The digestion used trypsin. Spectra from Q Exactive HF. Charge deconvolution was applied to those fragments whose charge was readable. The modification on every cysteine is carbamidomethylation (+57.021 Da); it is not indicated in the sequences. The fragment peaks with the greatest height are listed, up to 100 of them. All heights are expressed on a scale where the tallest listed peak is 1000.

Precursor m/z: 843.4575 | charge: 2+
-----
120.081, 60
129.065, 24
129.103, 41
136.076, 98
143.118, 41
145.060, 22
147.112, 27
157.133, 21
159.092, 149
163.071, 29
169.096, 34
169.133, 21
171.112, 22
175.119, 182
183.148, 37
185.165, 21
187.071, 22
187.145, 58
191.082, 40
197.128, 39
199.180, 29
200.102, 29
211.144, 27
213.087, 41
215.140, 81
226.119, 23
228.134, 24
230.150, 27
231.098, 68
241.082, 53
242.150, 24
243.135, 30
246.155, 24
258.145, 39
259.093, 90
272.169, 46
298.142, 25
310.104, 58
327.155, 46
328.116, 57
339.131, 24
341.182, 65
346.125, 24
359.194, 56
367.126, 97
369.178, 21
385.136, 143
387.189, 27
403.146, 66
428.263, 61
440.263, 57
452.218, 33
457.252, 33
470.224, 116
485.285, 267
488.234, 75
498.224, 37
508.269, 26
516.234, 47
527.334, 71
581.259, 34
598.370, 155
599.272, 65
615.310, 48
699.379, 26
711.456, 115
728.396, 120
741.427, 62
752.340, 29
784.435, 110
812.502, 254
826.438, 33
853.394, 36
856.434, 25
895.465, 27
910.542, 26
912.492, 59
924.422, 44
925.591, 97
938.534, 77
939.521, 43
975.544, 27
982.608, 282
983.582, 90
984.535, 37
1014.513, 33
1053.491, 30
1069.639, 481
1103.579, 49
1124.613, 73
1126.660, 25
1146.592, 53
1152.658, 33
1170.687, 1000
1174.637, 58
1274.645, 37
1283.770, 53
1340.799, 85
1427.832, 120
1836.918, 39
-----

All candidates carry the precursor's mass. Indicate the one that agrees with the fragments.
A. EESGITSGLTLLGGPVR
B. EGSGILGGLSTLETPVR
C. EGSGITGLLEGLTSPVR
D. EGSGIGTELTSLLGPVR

The answer is A. Matched b and y fragment ions: 17 for A, 3 for B, 3 for C and 3 for D.

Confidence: 0.99
Ion assignments:
| m/z | ion |
|---|---|
| 143.118 | internal GI-28 |
| 145.060 | internal SG |
| 169.133 | internal PV-28 |
| 171.112 | internal GI |
| 175.119 | y(1) |
| 187.145 | internal IT-28 |
| 197.128 | internal PV |
| 215.140 | internal IT |
| 228.134 | internal LGG |
| 231.098 | a(2) |
| 241.082 | b(2)-18 |
| 258.145 | internal SGI |
| 259.093 | b(2) |
| 328.116 | b(3)-18 |
| 346.125 | b(3) |
| 359.194 | internal SGIT |
| 385.136 | b(4)-18 |
| 387.189 | internal ESGI |
| 403.146 | b(4) |
| 428.263 | y(4) |
| 485.285 | y(5) |
| 488.234 | a(5) |
| 498.224 | b(5)-18 |
| 516.234 | b(5) |
| 598.370 | y(6) |
| 599.272 | b(6)-18 |
| 711.456 | y(7) |
| 812.502 | y(8) |
| 925.591 | y(9) |
| 982.608 | y(10) |
| 1069.639 | y(11) |
| 1170.687 | y(12) |
| 1283.770 | y(13) |
| 1340.799 | y(14) |
| 1427.832 | y(15) |